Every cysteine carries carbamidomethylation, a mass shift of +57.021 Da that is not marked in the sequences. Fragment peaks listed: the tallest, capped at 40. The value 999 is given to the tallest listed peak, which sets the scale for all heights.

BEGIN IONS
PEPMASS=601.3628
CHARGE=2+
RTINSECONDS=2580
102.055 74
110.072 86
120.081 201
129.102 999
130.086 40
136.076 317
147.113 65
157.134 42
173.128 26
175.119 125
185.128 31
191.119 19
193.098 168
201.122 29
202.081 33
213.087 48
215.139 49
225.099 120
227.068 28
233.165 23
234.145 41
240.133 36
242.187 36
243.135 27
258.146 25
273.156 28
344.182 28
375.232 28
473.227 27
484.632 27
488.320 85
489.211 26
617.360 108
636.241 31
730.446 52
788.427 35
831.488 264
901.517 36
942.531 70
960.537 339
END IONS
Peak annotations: y1 (175.12); y3 (375.23); y4 (488.32); y5 (617.36); y6 (730.45); y7 (831.49); y8 (960.54); b2 (242.19); y8-H2O (942.53); internal-ETL (344.18); internal-ETLE (473.23); E immonium (102.06)
Suggested sequence: LKETLEILSR (high)
Elemental formula: C53H96N14O17; Theoretical neutral mass: 1200.7078 Da; Cleavages seen: 7 of 9; Source protein: Elongation factor G (fusA, A0A0B7GWM9); Residues the ladder does not order: L1-K2, L8-S9

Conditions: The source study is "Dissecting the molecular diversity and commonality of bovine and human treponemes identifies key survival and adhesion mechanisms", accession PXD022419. Recorded for this sample: material: cell pellet. Enzymatic digestion was performed using trypsin. Measurements were performed with Q Exactive as the instrument.